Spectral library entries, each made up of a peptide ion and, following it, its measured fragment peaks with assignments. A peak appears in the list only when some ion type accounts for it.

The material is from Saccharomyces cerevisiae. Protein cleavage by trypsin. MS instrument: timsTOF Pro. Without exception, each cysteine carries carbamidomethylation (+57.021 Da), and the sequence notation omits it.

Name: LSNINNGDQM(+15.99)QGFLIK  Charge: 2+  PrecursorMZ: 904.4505
[
297.153(1) b3-H2O+;
315.165(7) b3+;
342.175(1) internal-NIN;
373.281(5) y3+;
400.255(4) a4+;
428.249(7) b4+;
429.207(3) internal-SNIN;
525.266(2) b5-NH3+;
542.291(7) b5+;
577.370(6) y5+;
633.804(1) y11++;
639.307(1) b6-NH3+;
656.331(5) b6+;
688.401(3) y6-NH3+;
690.835(3) y12++;
705.431(7) y6+;
747.367(3) y13++;
828.389(2) b8+;
895.443(1) parent-H2O++;
956.438(2) b9+;
980.524(3) y8+;
1380.655(4) y12+;
1435.642(3) b13+;
1548.710(2) b14+;
1607.765(4) y14+;
1676.801(2) y15-H2O+;
1807.896(100) parent+
]
Assignment confidence: firm

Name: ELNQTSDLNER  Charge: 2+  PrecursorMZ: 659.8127
[
215.136(13) a2+;
339.165(39) b3-H2O+;
356.192(22) internal-LNQ;
401.179(3) y3-NH3+;
409.188(5) y7-NH3++;
418.200(16) y3+;
467.224(22) b4-H2O+;
485.232(9) b4+;
514.263(3) y4-NH3+;
530.238(28) y9-NH3++;
531.284(23) y4+;
538.748(8) y9++;
586.282(21) b5+;
646.312(25) y5+;
733.347(100) y6+;
834.392(79) y7+;
945.429(16) y8-NH3+;
962.456(17) y8+;
1076.497(19) y9+;
1318.619(80) parent+
]
Assignment confidence: firm

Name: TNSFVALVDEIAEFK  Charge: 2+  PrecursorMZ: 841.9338
[
285.115(19) b3-H2O+;
294.179(8) y2+;
303.128(36) b3+;
334.175(9) internal-SFV;
349.151(6) internal-NSF;
422.201(8) a4+;
423.229(11) y3+;
432.186(80) b4-H2O+;
433.171(7) b4-NH3+;
443.209(4) internal-EIAE;
448.221(17) internal-NSFV;
450.197(32) b4+;
494.258(36) y4+;
521.270(22) a5+;
531.253(10) b5-H2O+;
549.265(63) b5+;
620.301(60) b6+;
715.375(20) b7-H2O+;
716.356(8) b7-NH3+;
718.366(5) y6-H2O+;
733.383(14) b7+;
736.379(13) y6+;
791.410(5) y14++;
832.454(16) b8+;
832.924(10) parent-H2O++;
851.414(78) y7+;
950.481(53) y8+;
1063.570(13) y9+;
1064.570(13) y9+ 13C;
1134.603(70) y10+;
1682.866(100) parent+
]
Assignment confidence: firm

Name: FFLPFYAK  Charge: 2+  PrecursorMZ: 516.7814
[
218.146(1) y2+;
267.147(26) a2+;
295.142(13) b2+;
311.139(3) internal-FY;
381.215(8) y3+;
390.219(2) b3-H2O+;
408.190(16) internal-PFY;
408.222(2) b3+;
479.227(9) internal-PFYA;
521.276(8) internal-LPFY;
528.281(8) y4+;
625.332(100) y5+;
738.416(61) y6+;
885.474(13) y7+
]
Assignment confidence: firm

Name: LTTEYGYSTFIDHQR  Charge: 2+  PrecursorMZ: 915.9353
[
303.178(1) y2+;
427.217(3) b4-H2O+;
440.234(6) y3+;
445.229(3) b4+;
555.260(1) y4+;
608.287(3) b5+;
665.309(6) b6+;
668.345(5) y5+;
693.822(2) y11++;
808.868(2) y13++;
906.938(2) parent-H2O++;
907.431(6) parent-NH3++;
1003.487(3) y8+;
1223.585(1) y10+;
1515.681(3) y12+;
1717.762(2) y14+;
1830.859(100) parent+
]
Assignment confidence: firm

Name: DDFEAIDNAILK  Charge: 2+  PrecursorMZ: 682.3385
[
231.058(10) b2+;
348.152(6) internal-FEA;
378.131(9) b3+;
392.143(10) internal-DFE;
479.175(8) a4+;
493.772(10) y9++;
507.174(40) b4+;
558.359(7) y5+;
560.202(10) b5-H2O+;
578.209(47) b5+;
673.388(100) y6+;
673.841(57) parent-NH3++;
691.285(9) b6+;
786.468(50) y7+;
857.502(38) y8+;
986.556(30) y9+
]
Assignment confidence: firm